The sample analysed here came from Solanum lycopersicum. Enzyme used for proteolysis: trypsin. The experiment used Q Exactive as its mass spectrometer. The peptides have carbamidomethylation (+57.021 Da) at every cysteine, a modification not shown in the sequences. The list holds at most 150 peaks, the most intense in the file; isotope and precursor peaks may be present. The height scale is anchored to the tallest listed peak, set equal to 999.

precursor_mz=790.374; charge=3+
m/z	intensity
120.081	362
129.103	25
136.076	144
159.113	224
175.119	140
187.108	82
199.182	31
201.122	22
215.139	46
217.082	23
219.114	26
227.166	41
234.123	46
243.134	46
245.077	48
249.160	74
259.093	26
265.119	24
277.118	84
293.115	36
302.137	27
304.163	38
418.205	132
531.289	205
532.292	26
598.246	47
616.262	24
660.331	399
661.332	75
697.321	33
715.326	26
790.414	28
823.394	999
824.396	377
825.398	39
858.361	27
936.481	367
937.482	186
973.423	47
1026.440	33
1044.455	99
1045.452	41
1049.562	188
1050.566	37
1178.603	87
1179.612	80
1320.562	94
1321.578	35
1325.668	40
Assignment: SVDEQGVEEAFELLYEINER [very high, 99%]
Monoisotopic mass: 2368.1071 Da
Share of listed intensity explained: 94%
Species: Solanum lycopersicum
Neutral mass: 2368.100 Da
Order not fixed by the main ion series: S1-V2, E4-G6
Peak identities: 120.08 imm F | 136.08 imm Y | 159.11 a2 | 175.12 y1 | 187.11 b2 | 215.14 internal EL-CO | 217.08 internal DE-CO | 219.11 internal AF | 243.13 internal EL | 245.08 internal DE | 259.09 internal EE | 265.12 internal YE-CO | 277.12 internal FE | 293.12 internal YE | 302.14 b3 | 304.16 y2 | 418.21 y3 | 531.29 y4 | 532.29 y4 iso1 | 598.25 b6-H2O | 616.26 b6 | 660.33 y5 | 661.33 y5 iso1 | 697.32 b7-H2O | 715.33 b7 | 823.39 y6 | 824.40 y6 iso1 | 825.40 y6 iso2 | 936.48 y7 | 937.48 y7 iso1 | 973.42 b9 | 1026.44 b10-H2O | 1044.46 b10 | 1045.45 b10 iso1 | 1049.56 y8 | 1050.57 y8 iso1 | 1178.60 y9 | 1179.61 y9 iso1 | 1320.56 b12 | 1325.67 y10